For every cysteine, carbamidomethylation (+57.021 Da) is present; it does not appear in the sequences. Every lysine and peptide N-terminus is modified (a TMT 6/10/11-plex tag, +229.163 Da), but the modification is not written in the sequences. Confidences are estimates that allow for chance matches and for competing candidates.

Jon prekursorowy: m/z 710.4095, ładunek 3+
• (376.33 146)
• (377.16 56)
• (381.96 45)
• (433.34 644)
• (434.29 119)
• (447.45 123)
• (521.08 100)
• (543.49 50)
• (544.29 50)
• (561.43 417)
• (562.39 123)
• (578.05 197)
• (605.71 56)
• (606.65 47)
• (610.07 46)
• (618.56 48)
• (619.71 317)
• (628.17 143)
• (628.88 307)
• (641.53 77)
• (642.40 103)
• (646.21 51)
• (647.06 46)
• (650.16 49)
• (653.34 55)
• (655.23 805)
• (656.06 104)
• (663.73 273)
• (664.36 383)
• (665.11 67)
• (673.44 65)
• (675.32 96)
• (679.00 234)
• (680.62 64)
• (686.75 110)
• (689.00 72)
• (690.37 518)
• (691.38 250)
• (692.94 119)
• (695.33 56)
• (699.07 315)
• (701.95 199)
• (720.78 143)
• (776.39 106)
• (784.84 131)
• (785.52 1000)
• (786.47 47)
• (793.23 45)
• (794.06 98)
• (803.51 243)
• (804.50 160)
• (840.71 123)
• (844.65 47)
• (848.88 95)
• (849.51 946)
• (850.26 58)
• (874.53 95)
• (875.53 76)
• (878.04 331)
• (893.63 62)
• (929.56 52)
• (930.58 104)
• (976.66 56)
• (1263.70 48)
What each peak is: 433.34 [y2] | 690.37 [y4] | 561.43 [y3] | 664.36 [b10++] | 691.38 [y4 isotope] | 803.51 [y5] | 578.05 [b8++] | 804.50 [y5 isotope] | 376.33 [y1] | 720.78 [b11++] | 784.84 [b12++] | 562.39 [y3 isotope] | 447.45 [b6++] | 434.29 [y2 isotope] | 521.08 [b7++] | 675.32 [y10++] | 874.53 [y6] | 848.88 [b13++] | 673.44 [y4-NH3] | 893.63 [b6] | 544.29 [y3-NH3]
Interpretation: QHATLLFNTALEQGK, 0.99
Elemental formula: C90[13C]8H159N23[15N]2O27; Bond coverage: 10 of 14; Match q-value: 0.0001; Source protein: Guanine nucleotide exchange factor subunit RIC1 (RIC1, Q4ADV7); Protein's organism: Homo sapiens; Neutral mass: 2128.207 Da; Order not fixed by the main ion series: Q1-L5

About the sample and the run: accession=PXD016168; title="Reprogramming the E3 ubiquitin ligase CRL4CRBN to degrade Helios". organism=Homo sapiens. Sample conditions: run type: fraction series; strain: Jurkat; material: cells; health: T-cell acute lymphoblastic leukemia cell line; time: 4 hours; tmt channels: vehicle (DMSO) x3, ALV1 1 µM, ALV2 1 µM; fraction: 8. Proteins were proteolysed with trypsin. These are CID spectra acquired on Orbitrap Fusion Lumos. Fragments were measured at unit resolution, so match them within 0.5 m/z.